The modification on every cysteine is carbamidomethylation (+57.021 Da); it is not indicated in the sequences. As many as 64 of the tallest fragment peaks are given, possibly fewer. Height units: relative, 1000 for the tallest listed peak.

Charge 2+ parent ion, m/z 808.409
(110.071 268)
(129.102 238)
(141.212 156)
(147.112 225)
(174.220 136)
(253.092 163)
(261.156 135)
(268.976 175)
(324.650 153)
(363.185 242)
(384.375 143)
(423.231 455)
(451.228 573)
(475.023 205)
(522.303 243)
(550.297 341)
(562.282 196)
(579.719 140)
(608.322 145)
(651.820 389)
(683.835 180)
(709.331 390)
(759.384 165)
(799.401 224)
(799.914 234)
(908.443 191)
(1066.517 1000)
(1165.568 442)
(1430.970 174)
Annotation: y1 +K 147.112, y3 +TD 363.185, y5 +QA 562.282, y8 +FAQ 908.443, y10 +GT 1066.517, y11 +V 1165.568, y12(2+) +H 651.820, y13(2+) +D 709.331, b4 451.228, b5 +V 550.297, y1-18 129.102, a4 423.231, a5 522.303, precursor-18(2+) 799.401, internal DH 253.092, imm. H 110.071
Candidate: VVDHVGTFAQQATDK, secure
Modifications: none | Chemical formula: C70H110N20O24 | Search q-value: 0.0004 | Protein match: Uncharacterized protein (AXG93_773s1690, A0A176WA71) | Species: Marchantia polymorpha | Precursor neutral mass: 1614.803 Da

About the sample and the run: The origin of the sample is Marchantia polymorpha. Sample conditions: run type: fraction series; material: thallus with rhizoids; pooled conditions: Tak-1, Tak-2, Mpfer-1, Mpmri-1; extract: strong cation exchange fractionation; fraction: SCX fraction 8. Enzyme used for proteolysis: trypsin. Mass spectrometer Q Exactive Plus, fragmentation HCD.